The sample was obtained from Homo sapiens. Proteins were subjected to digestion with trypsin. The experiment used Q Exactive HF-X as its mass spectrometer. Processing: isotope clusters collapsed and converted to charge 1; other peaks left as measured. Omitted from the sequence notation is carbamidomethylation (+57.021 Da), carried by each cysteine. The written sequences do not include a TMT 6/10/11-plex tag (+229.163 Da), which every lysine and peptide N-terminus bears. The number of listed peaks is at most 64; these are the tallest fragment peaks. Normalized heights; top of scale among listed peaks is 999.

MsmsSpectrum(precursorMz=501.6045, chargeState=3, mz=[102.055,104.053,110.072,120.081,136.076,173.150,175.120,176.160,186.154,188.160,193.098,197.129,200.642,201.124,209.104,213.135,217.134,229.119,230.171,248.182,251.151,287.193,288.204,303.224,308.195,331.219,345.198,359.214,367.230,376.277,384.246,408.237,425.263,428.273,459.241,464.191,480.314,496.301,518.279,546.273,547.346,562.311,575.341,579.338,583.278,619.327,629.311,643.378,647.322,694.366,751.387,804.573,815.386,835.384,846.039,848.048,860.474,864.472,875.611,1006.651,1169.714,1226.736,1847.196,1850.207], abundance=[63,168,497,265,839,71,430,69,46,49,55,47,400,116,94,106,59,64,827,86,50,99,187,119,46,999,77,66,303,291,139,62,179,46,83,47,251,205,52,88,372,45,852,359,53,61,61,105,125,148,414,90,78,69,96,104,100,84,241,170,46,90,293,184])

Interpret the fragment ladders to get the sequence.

With a charge of 3+, the precursor at m/z 501.6045 amounts to 1501.792 Da as a neutral molecule.

y ions read from the C-terminal end; the starting point is water plus a proton (19.018):
y1 175.120: +156.102 = R
y2 288.204: +113.084 = L/I
y3 425.263: +137.059 = H
y4 496.301: +71.038 = A
y ion 815.386: +319.085 = a gap, left open
Remainder from the last y ion to MH+: 687.41 = a gap, left open

b ions: N-terminus first, starting mass one proton (1.007):
b1 331.219: +330.212 = T with the terminal +229.16
b2 428.273: +97.054 = P
b3 575.341: +147.068 = F
b ion 860.474: +285.133 = a gap consistent with E + R, or V + W

Given the precursor mass, the b ion at 575.341 and the y ion at 815.386 break bonds that are 113.08 apart: L/I
Given the precursor mass, the b ion at 860.474 and the y ion at 815.386 break bonds that are 172.05 apart: a gap consistent with D + G
Given the precursor mass, the b ion at 860.474 and the y ion at 496.301 break bonds that are 147.03 apart: M(+15.99)

The steps fix TPFL[172.05]M[+15.9949]AHLR, where a mass stands for residues that they leave open. L stands for leucine or isoleucine, which have the same mass.

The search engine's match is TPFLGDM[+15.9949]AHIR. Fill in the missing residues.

172.05 = GD (calculated 172.048)
The whole peptide comes to 1501.791 Da, against 1501.792 measured.

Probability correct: 99%
Interpreted peaks: 175.12: y(1), 288.20: y(2), 425.26: y(3), 213.14: y(3)++, 496.30: y(4), 815.39: y(7), 331.22: b(1), 428.27: b(2), 575.34: b(3), 860.47: b(6), 408.24: y(3)-NH3, 579.34: y(5)-CH4SO, 694.37: y(6)-CH4SO, 751.39: y(7)-CH4SO, 864.47: y(8)-CH4SO, 303.22: a(1), 547.35: a(3), 104.05: imm. M, 110.07: imm. H, 120.08: imm. F, 230.17: whole tag